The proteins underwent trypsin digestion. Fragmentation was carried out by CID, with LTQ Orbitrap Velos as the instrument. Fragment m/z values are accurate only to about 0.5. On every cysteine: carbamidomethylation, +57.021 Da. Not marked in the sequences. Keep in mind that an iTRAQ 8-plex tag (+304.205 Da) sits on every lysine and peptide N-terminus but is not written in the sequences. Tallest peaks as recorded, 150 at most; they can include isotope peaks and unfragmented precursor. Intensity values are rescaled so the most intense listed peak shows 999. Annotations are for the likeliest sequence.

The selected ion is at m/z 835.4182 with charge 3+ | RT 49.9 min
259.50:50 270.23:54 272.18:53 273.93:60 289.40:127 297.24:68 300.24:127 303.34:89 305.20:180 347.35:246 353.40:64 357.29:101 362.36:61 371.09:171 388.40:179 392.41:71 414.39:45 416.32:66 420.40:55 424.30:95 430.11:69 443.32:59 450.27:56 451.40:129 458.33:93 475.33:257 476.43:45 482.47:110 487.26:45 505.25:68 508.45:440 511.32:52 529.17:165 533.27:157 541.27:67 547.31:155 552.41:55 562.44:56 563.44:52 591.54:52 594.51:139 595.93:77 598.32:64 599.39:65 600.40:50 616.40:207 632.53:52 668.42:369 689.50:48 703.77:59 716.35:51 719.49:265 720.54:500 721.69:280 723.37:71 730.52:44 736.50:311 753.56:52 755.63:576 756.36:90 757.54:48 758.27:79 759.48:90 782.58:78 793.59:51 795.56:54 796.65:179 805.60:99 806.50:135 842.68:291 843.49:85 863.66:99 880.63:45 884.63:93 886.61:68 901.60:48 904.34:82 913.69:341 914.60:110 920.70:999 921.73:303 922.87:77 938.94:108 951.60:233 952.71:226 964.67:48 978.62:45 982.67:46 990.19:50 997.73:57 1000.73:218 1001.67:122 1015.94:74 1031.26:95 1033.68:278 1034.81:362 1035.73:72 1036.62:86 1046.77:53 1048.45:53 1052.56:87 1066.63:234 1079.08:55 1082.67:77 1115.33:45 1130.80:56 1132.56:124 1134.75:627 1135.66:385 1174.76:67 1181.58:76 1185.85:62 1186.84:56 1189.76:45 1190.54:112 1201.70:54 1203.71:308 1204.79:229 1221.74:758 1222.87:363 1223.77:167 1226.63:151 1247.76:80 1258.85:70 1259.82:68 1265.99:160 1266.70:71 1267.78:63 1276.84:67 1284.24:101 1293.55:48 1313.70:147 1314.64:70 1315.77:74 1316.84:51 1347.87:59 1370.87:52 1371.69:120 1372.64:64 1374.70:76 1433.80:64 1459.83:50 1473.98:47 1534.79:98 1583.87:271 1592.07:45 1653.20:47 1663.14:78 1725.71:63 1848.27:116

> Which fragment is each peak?
- 920.70: b7
- 1221.74: b10
- 1134.75: b9
- 755.63: y4
- 720.54: a5
- 508.45: y2
- 1135.66: b9 isotope
- 668.42: y3
- 1222.87: b10 isotope
- 913.69: y6
- 736.50: y12++
- 1203.71: b10-H2O
- 921.73: b7 isotope
- 842.68: y5
- 1033.68: b8
- 1204.79: b10-H2O isotope
- 1000.73: y7
- 616.40: b3-H2O
- 796.65: b14++
- 533.27: b2
- 451.40: y1
- 1001.67: y7 isotope
- 914.60: y6 isotope
- 805.60: b6
- 843.49: y5 isotope
- 1663.14: b15
- 392.41: a1
- 1433.80: b12
- 420.40: b1
- 1370.87: y11
- 982.67: y7-H2O
- 1592.07: b14
- 730.52: b5-H2O

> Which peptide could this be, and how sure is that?
- DLTGGGDLTSPDASASSCGK (99%)